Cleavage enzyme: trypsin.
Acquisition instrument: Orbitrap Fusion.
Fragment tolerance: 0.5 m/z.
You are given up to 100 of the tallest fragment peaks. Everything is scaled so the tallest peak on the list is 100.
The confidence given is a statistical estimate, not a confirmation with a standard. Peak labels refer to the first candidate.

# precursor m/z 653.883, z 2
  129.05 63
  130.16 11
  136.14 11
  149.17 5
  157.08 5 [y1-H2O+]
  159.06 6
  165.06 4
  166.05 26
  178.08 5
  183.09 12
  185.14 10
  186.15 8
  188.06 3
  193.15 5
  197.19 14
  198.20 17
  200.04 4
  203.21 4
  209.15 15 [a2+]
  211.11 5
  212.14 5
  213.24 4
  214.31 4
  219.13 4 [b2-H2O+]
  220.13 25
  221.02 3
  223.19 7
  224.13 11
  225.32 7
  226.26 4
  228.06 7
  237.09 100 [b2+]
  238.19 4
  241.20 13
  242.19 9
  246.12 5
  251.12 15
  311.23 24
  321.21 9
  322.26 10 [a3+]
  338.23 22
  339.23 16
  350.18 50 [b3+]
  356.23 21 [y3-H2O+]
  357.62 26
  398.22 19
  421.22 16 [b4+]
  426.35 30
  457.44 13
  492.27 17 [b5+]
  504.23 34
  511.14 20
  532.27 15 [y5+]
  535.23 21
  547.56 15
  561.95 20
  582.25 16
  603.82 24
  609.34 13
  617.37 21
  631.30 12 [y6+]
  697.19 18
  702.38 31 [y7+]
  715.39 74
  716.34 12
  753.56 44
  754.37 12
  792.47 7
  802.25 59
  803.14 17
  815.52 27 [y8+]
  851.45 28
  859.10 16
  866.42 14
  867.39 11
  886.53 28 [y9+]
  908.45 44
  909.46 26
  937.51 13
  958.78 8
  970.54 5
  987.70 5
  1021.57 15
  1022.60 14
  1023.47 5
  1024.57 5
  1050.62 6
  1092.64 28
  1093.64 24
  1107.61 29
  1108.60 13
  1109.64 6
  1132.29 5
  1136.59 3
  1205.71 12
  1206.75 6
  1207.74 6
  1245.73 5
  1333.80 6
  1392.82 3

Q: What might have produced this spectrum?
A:
  VHIAALAVGTAQR, 98%

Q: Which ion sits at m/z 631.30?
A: The peak at m/z 631.30 is y6+: the last 6 residues (VGTAQR), charge 1+.

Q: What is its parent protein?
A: Acyl-CoA dehydrogenase (MSMEG_2205, A0QUH1), residues 256 to 268; it is shared, with other genes numbering 1.

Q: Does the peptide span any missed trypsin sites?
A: No.